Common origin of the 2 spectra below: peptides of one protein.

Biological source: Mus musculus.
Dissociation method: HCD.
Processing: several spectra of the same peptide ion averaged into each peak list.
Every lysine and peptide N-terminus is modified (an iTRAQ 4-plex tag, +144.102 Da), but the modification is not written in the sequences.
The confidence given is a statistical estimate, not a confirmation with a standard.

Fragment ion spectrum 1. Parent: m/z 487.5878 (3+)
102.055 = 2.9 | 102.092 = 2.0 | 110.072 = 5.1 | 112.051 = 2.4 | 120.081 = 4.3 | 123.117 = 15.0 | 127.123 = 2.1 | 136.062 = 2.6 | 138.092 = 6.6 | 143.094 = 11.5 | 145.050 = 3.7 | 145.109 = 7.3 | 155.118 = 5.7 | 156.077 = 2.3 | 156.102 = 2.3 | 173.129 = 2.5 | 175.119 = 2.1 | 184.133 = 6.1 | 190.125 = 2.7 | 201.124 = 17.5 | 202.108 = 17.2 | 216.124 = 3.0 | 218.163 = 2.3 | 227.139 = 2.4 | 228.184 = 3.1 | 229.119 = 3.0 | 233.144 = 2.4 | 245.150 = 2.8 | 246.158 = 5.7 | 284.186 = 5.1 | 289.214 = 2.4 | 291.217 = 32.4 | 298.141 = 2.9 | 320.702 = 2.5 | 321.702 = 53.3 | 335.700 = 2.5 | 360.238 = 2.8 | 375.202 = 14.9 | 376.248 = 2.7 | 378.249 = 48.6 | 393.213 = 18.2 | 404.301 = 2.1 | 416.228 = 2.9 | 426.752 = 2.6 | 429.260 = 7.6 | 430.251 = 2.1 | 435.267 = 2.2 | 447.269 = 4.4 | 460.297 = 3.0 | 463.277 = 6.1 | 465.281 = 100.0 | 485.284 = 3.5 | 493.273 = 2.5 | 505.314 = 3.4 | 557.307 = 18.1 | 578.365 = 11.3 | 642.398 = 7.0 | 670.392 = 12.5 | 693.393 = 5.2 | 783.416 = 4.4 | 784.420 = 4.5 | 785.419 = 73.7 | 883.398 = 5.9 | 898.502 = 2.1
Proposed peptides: {"TEIS[Phospho]IDISSK": "99%"}
Peak assignments: 465.281 is y3; 785.419 is b6-98; 378.249 is y2; 291.217 is y1; 557.307 is b4-98; 201.124 is internal-IS; 375.202 is b2; 670.392 is b5-98; 578.365 is y4; 145.109 is cleaved tag; 883.398 is b6; 246.158 is b1; 693.393 is y5; 447.269 is y3-18; 229.119 is internal-ID; 102.055 is imm E; 360.238 is y2-18; 173.129 is internal-IS-28; 233.144 is y3^2; 218.163 is a1; 898.502 is b7-98

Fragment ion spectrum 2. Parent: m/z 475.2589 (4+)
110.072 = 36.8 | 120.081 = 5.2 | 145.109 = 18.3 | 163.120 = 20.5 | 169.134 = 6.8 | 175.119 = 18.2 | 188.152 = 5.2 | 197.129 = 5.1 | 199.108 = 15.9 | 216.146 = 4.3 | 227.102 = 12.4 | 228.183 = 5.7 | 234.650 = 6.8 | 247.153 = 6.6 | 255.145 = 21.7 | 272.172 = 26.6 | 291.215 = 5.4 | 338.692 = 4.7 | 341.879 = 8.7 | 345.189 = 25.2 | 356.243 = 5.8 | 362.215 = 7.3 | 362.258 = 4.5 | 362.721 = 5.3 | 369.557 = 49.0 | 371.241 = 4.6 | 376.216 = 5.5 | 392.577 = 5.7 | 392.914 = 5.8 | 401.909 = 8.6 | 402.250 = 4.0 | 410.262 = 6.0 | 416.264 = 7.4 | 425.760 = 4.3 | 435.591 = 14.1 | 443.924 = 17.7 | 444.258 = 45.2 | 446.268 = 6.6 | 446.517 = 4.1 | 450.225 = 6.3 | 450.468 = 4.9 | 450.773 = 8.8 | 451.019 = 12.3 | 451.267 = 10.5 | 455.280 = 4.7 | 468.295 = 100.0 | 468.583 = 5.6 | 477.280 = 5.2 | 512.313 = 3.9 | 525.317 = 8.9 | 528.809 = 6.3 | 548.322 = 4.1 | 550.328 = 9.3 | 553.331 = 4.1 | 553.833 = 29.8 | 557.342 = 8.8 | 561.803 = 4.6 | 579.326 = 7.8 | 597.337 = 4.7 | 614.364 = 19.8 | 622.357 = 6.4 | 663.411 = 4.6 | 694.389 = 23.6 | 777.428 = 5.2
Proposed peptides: {"AEVLGHKT[Phospho]PEPVPR": "99%"}
Peak assignments: 468.295 is y4; 444.258 is b3; 110.072 is imm H; 553.833 is b8-98^2; 272.172 is y2; 345.189 is b2; 694.389 is y6; 255.145 is y2-17; 614.364 is b5; 145.109 is cleaved tag; 175.119 is y1; 199.108 is internal-PE-28; 227.102 is internal-PE; 451.267 is y4-17; 525.317 is y8-98^2; 557.342 is b4; 341.879 is b7^3; 579.326 is y5-18; 416.264 is a3; 169.134 is internal-PV-28; 234.650 is y4^2; 622.357 is y10-98^2; 410.262 is internal-HK; 376.216 is b6^2; 188.152 is a1; 777.428 is y12^2; 197.129 is internal-PV; 338.692 is y6-18^2; 597.337 is y5; 371.241 is y3; 216.146 is b1; 512.313 is b7^2

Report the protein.
Septin-9 (Septin9, Q80UG5).

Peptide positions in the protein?
TEISIDISSK (108-117), AEVLGHKTPEPVPR (136-149).

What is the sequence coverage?
Coverage 4% (24/583 residues).